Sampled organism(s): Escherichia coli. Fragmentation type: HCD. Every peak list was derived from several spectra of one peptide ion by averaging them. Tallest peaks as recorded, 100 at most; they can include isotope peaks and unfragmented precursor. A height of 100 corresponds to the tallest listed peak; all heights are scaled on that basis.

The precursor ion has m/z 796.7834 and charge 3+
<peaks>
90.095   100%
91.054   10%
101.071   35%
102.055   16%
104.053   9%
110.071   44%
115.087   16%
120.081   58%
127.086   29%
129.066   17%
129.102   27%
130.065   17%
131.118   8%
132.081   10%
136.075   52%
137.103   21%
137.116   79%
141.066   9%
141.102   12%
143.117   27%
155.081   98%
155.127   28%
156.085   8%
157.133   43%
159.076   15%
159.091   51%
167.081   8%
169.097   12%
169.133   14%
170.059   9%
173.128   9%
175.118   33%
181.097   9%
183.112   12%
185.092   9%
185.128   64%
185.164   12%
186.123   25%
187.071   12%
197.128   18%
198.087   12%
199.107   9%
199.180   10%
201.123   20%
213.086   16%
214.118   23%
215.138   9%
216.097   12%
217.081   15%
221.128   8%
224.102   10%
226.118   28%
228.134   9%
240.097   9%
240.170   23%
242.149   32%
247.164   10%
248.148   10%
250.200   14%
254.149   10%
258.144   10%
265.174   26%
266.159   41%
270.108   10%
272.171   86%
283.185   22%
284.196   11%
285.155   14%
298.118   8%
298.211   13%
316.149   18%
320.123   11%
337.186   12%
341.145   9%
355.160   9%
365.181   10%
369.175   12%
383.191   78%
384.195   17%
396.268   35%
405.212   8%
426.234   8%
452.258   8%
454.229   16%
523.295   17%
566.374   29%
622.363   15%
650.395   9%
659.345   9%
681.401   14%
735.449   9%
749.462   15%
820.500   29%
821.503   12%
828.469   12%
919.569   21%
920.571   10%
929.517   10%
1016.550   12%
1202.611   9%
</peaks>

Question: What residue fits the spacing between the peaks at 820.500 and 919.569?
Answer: A gap of 99.069 fits valine (V), residue mass 99.068.

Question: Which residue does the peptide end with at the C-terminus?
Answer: K, lysine.

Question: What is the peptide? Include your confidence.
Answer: IALK[+8.0142]SEVAVPGIDASTFDGIIQK[+8.0142] (confidence 99%)

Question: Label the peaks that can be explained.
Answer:
Imm-Q 101.071
Imm-E 102.055
Imm-F 120.081
y1-H2O 137.116
y1 155.127
a2 157.133
b2 185.128
internal-VPG 254.149
y2-H2O 265.174
y2-NH3 266.159
y2 283.185
internal-GII 284.196
b3 298.211
internal-SEV 316.149
internal-FDG 320.123
internal-PGID 383.191
internal-PGID isotope 384.195
y3 396.268
internal-K[+8.0142]SEV 452.258
internal-PGIDA 454.229
y5 566.374
b6 650.395
y6 681.401
b7 749.462
b8 820.500
b8 isotope 821.503
y7 828.469
b9 919.569
b9 isotope 920.571
y8 929.517
y9 1016.550
y11 1202.611

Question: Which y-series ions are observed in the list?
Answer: y1, y2, y3, y5, y6, y7, y8, y9 and y11.

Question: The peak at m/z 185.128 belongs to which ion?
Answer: It is b2 at m/z 185.128: the first 2 residues (IA), charge 1+.